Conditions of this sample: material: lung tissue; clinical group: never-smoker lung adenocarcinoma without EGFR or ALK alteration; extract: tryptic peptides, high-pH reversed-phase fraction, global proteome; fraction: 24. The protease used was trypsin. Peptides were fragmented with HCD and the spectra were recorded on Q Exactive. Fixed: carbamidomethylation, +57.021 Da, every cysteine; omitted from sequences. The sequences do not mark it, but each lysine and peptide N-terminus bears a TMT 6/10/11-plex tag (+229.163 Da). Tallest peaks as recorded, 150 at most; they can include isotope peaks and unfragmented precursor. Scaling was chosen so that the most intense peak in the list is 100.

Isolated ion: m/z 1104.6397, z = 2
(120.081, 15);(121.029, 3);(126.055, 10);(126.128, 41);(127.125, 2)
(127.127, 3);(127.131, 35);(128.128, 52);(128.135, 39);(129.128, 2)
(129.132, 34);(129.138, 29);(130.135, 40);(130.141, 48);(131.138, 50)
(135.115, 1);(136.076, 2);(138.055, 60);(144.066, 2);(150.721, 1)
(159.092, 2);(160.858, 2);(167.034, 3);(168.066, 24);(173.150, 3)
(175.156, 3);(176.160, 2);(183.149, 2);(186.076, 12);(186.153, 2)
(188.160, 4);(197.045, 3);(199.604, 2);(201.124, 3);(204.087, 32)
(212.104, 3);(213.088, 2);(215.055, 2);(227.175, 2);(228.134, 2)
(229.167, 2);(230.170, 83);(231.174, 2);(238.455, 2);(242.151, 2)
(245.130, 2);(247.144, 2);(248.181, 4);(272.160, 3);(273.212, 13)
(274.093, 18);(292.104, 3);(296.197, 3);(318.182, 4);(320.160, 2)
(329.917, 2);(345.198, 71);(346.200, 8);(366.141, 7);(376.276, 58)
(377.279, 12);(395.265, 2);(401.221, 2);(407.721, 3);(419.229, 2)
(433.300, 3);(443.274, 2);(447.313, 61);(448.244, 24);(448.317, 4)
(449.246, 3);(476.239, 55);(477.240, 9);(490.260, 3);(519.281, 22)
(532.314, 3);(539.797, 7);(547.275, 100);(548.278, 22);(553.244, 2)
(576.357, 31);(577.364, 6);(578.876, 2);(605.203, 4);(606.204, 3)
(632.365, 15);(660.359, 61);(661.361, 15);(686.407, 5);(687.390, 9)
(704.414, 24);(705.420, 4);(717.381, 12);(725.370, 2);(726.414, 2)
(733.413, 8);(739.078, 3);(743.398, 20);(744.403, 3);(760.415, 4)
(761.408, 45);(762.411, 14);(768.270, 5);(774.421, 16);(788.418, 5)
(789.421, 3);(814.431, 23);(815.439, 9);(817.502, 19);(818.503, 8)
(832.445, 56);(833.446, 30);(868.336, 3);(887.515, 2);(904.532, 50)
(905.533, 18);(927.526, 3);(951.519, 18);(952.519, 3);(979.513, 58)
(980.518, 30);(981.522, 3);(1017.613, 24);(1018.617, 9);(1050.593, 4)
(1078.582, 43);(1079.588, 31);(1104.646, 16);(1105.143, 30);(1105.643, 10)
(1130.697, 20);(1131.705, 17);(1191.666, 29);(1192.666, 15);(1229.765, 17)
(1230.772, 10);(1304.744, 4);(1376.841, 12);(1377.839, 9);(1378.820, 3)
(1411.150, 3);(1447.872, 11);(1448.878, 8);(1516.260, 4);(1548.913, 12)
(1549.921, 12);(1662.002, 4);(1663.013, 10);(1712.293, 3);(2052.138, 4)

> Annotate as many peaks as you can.
547.275 b3, 230.170 cleaved tag, 345.198 b1, 447.313 y2, 660.359 b4, 979.513 b7, 376.276 y1, 832.445 b6, 476.239 b2, 128.128 reporter ion, 131.138 reporter ion, 904.532 y6, 130.141 reporter ion, 761.408 b5, 1078.582 b8, 126.128 reporter ion, 130.135 reporter ion, 128.135 reporter ion, 127.131 reporter ion, 129.132 reporter ion, 1079.588 b8+i, 576.357 y3, 980.518 b7+i, 1105.143 parent(2+)+i, 833.446 b6+i, 1191.666 b9, 129.138 reporter ion, 1017.613 y7, 448.244 a2, 704.414 y4, 814.431 b6-H2O, 519.281 a3, 548.278 b3+i, 743.398 b5-H2O, 1130.697 y8, 817.502 y5, 905.533 y6+i, 951.519 a7, 1229.765 y9, 1131.705 y8+i, 1104.646 parent(2+), 632.365 a4, 1192.666 b9+i, 661.361 b4+i, 120.081 F immonium, 762.411 b5+i, 1548.913 y12, 377.279 y1+i, 1549.921 y12+i, 1376.841 y10, 1447.872 y11, 1230.772 y9+i, 1105.643 parent(2+)+2i, 1018.617 y7+i, 1377.839 y10+i, 815.439 b6-H2O+i, 477.240 b2+i, 687.390 y4-NH3, 1448.878 y11+i, 346.200 b1+i, 818.503 y5+i, 733.413 a5, 577.364 y3+i, 686.407 y4-H2O, 318.182 int(AFV), 1662.002 y13, 705.420 y4+i, 1304.744 b10, 1050.593 a8, 448.317 y2+i, 449.246 a2+i, 744.403 b5-H2O+i, 952.519 a7+i, 981.522 b7+2i, 201.124 int(IS), 127.127 reporter ion, 127.125 reporter ion, 242.151 int(LQ), 320.160 int(TAF), 247.144 int(FV), 227.175 int(LI), 419.229 int(TAFV), 231.174 cleaved tag+i, 129.128 reporter ion

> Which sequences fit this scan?
  DMALTAFVLISLQEAK, 0.99